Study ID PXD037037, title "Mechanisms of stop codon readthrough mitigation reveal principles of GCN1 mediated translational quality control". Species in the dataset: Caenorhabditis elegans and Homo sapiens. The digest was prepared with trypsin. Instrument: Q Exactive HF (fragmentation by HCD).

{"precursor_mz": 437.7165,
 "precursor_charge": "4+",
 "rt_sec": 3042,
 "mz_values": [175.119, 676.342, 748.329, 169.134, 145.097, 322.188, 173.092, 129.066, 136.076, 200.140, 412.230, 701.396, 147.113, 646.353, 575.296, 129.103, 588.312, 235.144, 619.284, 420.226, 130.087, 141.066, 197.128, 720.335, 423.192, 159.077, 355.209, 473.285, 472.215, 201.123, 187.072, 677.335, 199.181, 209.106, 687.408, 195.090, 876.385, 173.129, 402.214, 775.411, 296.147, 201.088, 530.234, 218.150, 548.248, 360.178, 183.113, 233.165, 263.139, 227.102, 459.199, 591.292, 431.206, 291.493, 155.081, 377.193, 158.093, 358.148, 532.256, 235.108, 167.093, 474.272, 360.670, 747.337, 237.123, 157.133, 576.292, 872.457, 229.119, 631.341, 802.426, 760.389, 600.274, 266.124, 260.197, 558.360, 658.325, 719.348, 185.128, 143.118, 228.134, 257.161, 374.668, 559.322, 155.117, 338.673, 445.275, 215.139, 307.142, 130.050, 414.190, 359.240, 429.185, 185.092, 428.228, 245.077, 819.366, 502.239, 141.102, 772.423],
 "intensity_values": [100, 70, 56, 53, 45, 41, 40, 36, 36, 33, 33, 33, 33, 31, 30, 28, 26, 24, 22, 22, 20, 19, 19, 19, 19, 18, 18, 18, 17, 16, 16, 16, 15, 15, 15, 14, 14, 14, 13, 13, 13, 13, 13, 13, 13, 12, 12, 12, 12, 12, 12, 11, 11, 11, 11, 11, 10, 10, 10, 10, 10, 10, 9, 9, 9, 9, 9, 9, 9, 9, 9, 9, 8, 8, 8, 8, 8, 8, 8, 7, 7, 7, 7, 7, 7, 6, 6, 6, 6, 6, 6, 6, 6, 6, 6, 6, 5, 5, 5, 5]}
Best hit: GAAERDFEPVTYGHAK 99%
Modifications: none | Precursor mass error: +2.5 ppm | Explained intensity: 32% | Bond coverage: 11 of 15 | Organism: Caenorhabditis elegans | Precursor neutral mass: 1746.837 Da | Order taken from the database: G1-A2, A3-D6
Fragment matches: 676.34 is y6; 129.07 is b2; 136.08 is imm Y; 200.14 is y2-H2O; 412.23 is y4; 147.11 is y1; 575.30 is y5; 129.10 is y1-H2O; 130.09 is y1-NH3; 355.21 is y3; 472.22 is internal AERD; 201.12 is y2-NH3; 876.39 is b8; 775.41 is y7; 218.15 is y2; 548.25 is internal ERDF; 459.20 is internal TYGH; 291.49 is y8+++; 358.15 is internal YGH; 747.34 is b7; 872.46 is y8; 600.27 is b6; 266.12 is internal GHA; 658.33 is y6-H2O; 719.35 is a7; 338.67 is y6++; 429.19 is internal YGHA; 428.23 is internal AAER